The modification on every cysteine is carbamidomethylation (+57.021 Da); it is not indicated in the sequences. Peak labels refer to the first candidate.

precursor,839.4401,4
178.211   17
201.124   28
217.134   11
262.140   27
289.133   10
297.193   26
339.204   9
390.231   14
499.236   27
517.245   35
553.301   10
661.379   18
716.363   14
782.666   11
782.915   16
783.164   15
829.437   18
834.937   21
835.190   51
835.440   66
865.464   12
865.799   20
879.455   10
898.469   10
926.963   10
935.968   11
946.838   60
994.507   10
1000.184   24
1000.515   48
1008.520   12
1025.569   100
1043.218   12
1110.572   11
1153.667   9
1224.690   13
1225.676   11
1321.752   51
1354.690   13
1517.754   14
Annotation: y(2) 262.140, y(3) 390.231, y(4) 553.301, y(5) 716.363, y(6) 829.437, y(8) 1025.569, y(9) 1153.667, y(10) 1224.690, y(11) 1321.752, y(11)^2 661.379, y(22)^3 865.464, y(24)^3 946.838, y(25)^3 1000.184, b(4) 517.245, b(16)^2 935.968, b(3)-H2O 339.204, b(4)-H2O 499.236, b(9)-NH3 1110.572, b(16)-H2O^2 926.963, a(2) 201.124, parent-H2O^4 834.937, parent-NH3^4 835.190, internal KC 289.133, internal PAK 297.193, parent-NH3^4 M+1 835.440, y(22)^3 M+1 865.799, y(25)^3 M+1 1000.515
Likeliest peptide: EVKCPFPLRPDNGFVNYPAKPVLYYKDK
Confidence in the match: confident, 99%
Modified residues: only the fixed ones
Elemental formula: C158H236N38O41S
Calculated mass: 3353.7271 Da
Precursor error: +1.3 ppm
Intensity explained: 82%
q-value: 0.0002
From protein: Beta-2-glycoprotein 1 (EGK_08894, G7NJA8)
Position in protein: 202-229
Observed mass: 3353.731 Da

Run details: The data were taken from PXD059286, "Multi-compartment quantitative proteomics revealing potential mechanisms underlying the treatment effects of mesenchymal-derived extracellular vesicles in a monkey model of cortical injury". The sample was taken from Macaca mulatta. Aged female rhesus monkeys received a cortical injury to the hand area of primary motor cortex and were given intravenous vehicle (PBS) or mesenchymal stromal cell-derived extracellular vesicles; brain tissue, CSF and plasma proteomes were profiled over time. These runs are depleted plasma collected 14 days after injury, before the second infusion, from six monkeys. Sample conditions: material: depleted plasma; health: cortical injury of primary motor cortex; time: 14 days after injury (before second infusion). Enzyme used for proteolysis: trypsin. Acquired on Orbitrap Fusion Lumos with HCD.